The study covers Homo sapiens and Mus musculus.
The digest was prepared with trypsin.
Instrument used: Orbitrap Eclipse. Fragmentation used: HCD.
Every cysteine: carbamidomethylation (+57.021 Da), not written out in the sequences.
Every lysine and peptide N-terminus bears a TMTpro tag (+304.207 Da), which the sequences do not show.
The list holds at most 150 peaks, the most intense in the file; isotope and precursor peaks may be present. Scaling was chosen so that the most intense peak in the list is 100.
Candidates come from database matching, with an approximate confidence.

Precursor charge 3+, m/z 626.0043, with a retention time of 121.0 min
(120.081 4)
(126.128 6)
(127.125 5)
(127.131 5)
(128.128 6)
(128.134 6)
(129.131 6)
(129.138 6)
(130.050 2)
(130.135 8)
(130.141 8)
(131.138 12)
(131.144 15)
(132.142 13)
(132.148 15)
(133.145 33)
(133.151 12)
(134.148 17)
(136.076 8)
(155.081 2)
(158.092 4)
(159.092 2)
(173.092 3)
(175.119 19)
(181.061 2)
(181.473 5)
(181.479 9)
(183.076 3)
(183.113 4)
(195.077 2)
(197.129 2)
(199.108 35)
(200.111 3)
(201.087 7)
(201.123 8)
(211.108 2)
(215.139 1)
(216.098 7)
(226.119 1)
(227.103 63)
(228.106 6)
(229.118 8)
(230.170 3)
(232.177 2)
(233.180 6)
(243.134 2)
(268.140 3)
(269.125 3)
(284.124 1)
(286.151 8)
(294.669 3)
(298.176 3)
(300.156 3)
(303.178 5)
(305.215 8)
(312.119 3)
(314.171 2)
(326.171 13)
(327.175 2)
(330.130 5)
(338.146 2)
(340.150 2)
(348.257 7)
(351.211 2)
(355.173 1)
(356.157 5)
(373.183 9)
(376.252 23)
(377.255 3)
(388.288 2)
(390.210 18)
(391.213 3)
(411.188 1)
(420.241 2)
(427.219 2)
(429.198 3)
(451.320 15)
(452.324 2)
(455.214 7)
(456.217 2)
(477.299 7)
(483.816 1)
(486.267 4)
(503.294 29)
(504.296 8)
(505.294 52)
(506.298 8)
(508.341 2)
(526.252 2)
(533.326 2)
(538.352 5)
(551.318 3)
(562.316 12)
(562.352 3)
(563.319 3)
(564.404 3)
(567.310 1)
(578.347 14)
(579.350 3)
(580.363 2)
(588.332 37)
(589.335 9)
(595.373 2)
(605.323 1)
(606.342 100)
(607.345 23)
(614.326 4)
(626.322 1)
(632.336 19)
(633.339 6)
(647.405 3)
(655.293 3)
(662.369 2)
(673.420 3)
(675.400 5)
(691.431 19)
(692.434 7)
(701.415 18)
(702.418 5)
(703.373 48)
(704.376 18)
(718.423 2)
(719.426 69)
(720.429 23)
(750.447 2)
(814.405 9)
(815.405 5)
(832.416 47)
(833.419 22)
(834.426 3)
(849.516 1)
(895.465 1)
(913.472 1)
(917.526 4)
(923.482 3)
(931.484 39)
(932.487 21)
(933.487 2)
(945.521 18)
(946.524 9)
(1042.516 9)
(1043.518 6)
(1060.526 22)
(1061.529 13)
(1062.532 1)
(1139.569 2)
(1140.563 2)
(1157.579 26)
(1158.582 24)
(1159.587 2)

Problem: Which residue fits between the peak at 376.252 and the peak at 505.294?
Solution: The gap comes to 129.042. The residue that fits is glutamate (E), residue mass 129.043.

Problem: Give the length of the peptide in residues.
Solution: 14 residues.

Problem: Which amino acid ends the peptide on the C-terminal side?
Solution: Arginine, written R.

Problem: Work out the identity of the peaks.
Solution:
y1 +R	175.119
y2 +Q	303.178
y3 +S	390.210
y4 +L	503.294
y5 +E	632.336
y6 +A	703.373
y7 +E	832.416
y8 +V	931.484
y9 +E	1060.526
y10 +P	1157.579
b1 +A	376.252
b2 +E	505.294
b3 +T	606.342
b4 +L	719.426
b6 +PE	945.521
y1-NH3	158.092
y2-NH3	286.151
y3-NH3	373.183
y4-NH3	486.267
y5-H2O	614.326
y7-H2O	814.405
y8-H2O	913.472
y9-H2O	1042.516
y10-H2O	1139.569
y10-NH3	1140.563
b3-H2O	588.332
b4-H2O	701.415
a1	348.257
a2	477.299
a3	578.347
a4	691.431
a6	917.526
int EA-CO	173.092
int EA-H2O	183.076
int LS-H2O	183.113
int TL-H2O	197.129
int PE-CO	199.108
int EA	201.087
int LS	201.123
int EV-H2O	211.108
int TL	215.139
int SQ	216.098
int PE	227.103
int EV	229.118
int EL	243.134
int VEA	300.156
int EAE-H2O	312.119
int AEL	314.171
int PEV	326.171
int EAE	330.130
int EVEA	429.198
int PEVE	455.214
int PEVEA	526.252
int PEVEAE	655.293
cleaved tag	305.215
reporter ion	126.128
reporter ion	127.125
reporter ion	127.131
reporter ion	128.128
reporter ion	128.134
reporter ion	129.131
reporter ion	129.138
reporter ion	130.135
reporter ion	130.141
reporter ion	131.138
reporter ion	131.144
reporter ion	132.142
reporter ion	132.148
reporter ion	133.145
reporter ion	133.151
reporter ion	134.148
int PE-CO 13C	200.111
int PE 13C	228.106
int PEV 13C	327.175
b1 13C	377.255
y3 13C	391.213
int PEVE 13C	456.217
y4 13C	504.296
b2 13C	506.298
a3 13C	579.350
b3-H2O 13C	589.335
b3 13C	607.345
y5 13C	633.339
a4 13C	692.434
b4-H2O 13C	702.418
y6 13C	704.376
b4 13C	720.429
y7-H2O 13C	815.405
y7 13C	833.419
y7 13C2	834.426
y8 13C	932.487
y8 13C2	933.487
b6 13C	946.524
y9-H2O 13C	1043.518
y9 13C	1061.529
y9 13C2	1062.532
y10 13C	1158.582
y10 13C2	1159.587

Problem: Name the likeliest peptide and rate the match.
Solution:
1) AETLPEVEAELSQR, almost certain, 99%